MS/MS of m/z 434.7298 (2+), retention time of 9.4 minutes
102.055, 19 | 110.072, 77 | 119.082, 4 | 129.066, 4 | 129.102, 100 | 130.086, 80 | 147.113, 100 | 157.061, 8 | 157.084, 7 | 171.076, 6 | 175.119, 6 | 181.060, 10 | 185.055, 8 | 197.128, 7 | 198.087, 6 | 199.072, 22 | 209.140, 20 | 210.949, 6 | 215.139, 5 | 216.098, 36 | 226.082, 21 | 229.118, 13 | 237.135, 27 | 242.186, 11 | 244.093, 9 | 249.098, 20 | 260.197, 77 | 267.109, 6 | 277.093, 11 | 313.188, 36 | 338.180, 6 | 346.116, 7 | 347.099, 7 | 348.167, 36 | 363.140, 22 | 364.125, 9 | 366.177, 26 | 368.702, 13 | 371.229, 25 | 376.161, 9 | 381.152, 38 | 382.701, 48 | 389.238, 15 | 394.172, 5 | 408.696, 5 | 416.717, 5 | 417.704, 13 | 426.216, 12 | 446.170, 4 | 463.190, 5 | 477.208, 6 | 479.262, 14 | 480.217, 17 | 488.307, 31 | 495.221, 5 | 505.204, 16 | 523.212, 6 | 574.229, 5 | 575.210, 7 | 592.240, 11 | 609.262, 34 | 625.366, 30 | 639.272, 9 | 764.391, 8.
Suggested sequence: NEHVEIK (0.98)
Calculated monoisotopic mass: 867.4450 Da; Cleavages seen: 5 of 6; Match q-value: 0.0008; Neutral mass: 867.445 Da; Residues the ladder does not order: N1-E2
Assigned peaks: 102.06 is immonium E | 110.07 is immonium H | 129.10 is y1-H2O | 130.09 is y1-NH3 | 147.11 is y1 | 209.14 is int(HV-CO) | 216.10 is a2 | 226.08 is b2-H2O | 229.12 is int(VE) | 237.14 is int(HV) | 242.19 is y2-H2O | 244.09 is b2 | 249.10 is int(EH-H2O) | 260.20 is y2 | 267.11 is int(EH) | 313.19 is y5(2+) | 348.17 is int(EHV-H2O) | 363.14 is b3-H2O | 364.13 is b3-NH3 | 366.18 is int(EHV) | 368.70 is y6-H2O(2+) | 371.23 is y3-H2O | 381.15 is b3 | 389.24 is y3 | 426.22 is precursor-NH3(2+) | 463.19 is b4-NH3 | 479.26 is int(HVEI) | 480.22 is b4 | 488.31 is y4 | 495.22 is int(EHVE) | 592.24 is b5-NH3 | 609.26 is b5 | 625.37 is y5

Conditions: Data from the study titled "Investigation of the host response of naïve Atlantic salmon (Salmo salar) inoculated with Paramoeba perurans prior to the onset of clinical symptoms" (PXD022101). The sample material stems from Salmo salar. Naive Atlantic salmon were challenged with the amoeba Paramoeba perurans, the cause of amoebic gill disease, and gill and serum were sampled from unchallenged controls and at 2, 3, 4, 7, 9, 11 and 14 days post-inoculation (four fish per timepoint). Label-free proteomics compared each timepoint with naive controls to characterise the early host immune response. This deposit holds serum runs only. Sample conditions: material: blood serum. The proteins were cleaved with trypsin. Fragment spectra were generated by HCD and measured on Q Exactive.